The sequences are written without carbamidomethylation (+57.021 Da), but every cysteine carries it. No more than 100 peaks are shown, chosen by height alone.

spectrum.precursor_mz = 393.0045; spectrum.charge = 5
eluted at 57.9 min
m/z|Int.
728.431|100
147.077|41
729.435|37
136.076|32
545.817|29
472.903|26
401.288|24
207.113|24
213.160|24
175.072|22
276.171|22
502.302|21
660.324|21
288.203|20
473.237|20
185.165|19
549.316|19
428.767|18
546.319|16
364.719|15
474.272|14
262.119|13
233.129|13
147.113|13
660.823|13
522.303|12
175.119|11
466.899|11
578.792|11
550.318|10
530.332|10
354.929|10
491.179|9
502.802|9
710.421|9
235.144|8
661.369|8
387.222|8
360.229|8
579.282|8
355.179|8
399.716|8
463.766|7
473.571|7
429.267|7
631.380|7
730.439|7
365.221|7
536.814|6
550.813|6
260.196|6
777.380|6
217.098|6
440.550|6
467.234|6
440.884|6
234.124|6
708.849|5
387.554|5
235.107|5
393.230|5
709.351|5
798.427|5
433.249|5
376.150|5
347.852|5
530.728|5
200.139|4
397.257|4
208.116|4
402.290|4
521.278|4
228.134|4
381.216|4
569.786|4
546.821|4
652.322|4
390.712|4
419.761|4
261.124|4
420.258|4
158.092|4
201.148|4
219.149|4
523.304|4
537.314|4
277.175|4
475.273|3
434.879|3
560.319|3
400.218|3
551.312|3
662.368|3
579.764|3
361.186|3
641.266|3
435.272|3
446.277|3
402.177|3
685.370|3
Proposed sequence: IVFNAPYDDKHTYHIK [high]
Chemical formula: C92H133N23O25 | Intensity explained: 31% | Cleavages seen: 14 of 15
Assignments:
136.076,imm. Y
472.903,y11^3+
213.160,b2
660.324,y10^2+
473.237,y11^3+ M+1
185.165,a2
474.272,b4
147.113,y1
660.823,y10^2+ M+1
578.792,y9^2+
491.179,internal PYDD
661.369,y5
360.229,b3
399.716,y6^2+
463.766,y7^2+
473.571,y11^3+ M+2
260.196,y2
440.550,y10^3+
440.884,y10^3+ M+1
708.849,y11^2+
709.351,y11^2+ M+1
798.427,y6
376.150,internal PYD
347.852,y8^3+
397.257,y3
521.278,y8^2+
569.786,y9-H2O^2+
390.712,y6-H2O^2+
475.273,b4 M+1
560.319,y4
400.218,y6^2+ M+1
662.368,y5 M+1
361.186,internal VFN
446.277,a4
402.177,internal HTY
Likely co-fragmented peptide: SSFKPTEILR/3 at m/z 393.22, with b2 175.072, y1 175.119, y2 288.203, y3 401.288, y4 530.332, y5 631.380, y6 728.431, b7 777.380

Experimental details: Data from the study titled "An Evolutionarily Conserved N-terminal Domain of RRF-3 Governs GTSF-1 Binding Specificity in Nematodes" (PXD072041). The study's record names Caenorhabditis briggsae and Pristionchus pacificus. Recorded for this sample: material: whole animals (gravid adults); genotype: wild type; treatment: IgG control (rabbit IgG); time: adult; extract: immunoprecipitation. Proteolytic enzyme: trypsin. Measured on Q Exactive Plus (HCD).